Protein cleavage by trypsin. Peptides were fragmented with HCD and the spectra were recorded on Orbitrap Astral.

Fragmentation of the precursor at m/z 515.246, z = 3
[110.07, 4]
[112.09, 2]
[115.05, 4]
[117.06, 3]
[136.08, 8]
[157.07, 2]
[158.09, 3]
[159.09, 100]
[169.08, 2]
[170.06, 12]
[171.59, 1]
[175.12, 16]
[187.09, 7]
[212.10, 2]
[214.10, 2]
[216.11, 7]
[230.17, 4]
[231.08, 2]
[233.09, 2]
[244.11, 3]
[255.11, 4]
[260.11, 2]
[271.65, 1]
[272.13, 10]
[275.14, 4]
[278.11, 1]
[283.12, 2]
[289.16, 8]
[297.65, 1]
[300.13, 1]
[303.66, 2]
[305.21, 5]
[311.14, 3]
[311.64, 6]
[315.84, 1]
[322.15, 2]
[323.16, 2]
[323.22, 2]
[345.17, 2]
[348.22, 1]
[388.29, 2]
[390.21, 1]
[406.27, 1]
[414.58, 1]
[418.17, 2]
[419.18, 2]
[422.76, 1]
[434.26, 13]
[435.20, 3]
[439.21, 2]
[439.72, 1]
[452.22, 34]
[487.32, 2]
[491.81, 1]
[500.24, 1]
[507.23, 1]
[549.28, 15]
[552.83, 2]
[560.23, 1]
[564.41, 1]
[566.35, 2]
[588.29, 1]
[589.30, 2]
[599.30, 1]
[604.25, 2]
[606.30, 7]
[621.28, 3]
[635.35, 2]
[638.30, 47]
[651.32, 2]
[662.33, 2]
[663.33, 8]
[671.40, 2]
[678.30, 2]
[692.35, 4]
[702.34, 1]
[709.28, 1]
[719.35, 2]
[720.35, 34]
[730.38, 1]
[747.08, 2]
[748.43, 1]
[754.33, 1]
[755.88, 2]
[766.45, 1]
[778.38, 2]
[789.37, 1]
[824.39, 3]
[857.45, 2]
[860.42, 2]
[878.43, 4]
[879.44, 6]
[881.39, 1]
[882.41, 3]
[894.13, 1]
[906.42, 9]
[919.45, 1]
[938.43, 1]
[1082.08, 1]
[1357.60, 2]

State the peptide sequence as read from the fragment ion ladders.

Precursor m/z = 515.246, charge = 3+, neutral mass = 1542.716 Da.

y ions in order from the C-terminus, measured from water plus a proton (19.018):
y1 175.12: +156.10 = R
y2 289.16: +114.04 = N
y3 452.22: +163.06 = Y
y4 638.30: +186.08 = W
y5 824.39: +186.09 = W
y 938.43: +114.04 = maybe N, or G + G
From the last y ion to the intact peptide (MH+): 605.29 = a gap that may be D + W, after taking off the terminal +304.21 (this step gives no order)

b series, N-terminal residue first, counted from a proton (1.007):
b1 434.26: +433.25 = E with the terminal +304.21
b2 549.28: +115.02 = D
b3 606.30: +57.02 = G
b4 663.33: +57.03 = G
b5 720.35: +57.02 = G
b6 906.42: +186.07 = W

Matched to (tmtpro)-EDGGGWWYNR, 1542.718 Da calc.

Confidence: very strong, 99%
Annotated peaks:
mz,ion
159.09,W immonium
638.30,y4
452.22,y3
720.35,b5
175.12,y1
549.28,b2
434.26,b1
272.13,y2-NH3
906.42,b6
663.33,b4
136.08,Y immonium
289.16,y2
216.11,int. GW-CO
606.30,b3
305.21,cleaved tag
692.35,a5
115.05,int. GG
878.43,a6
311.14,y4-NH3++
621.28,y4-NH3
244.11,int. GW
435.20,y3-NH3
158.09,y1-NH3
824.39,y5
112.09,R-NH3 immonium
702.34,b5-H2O
588.29,b3-H2O
278.11,int. YN
406.27,a1
938.43,y7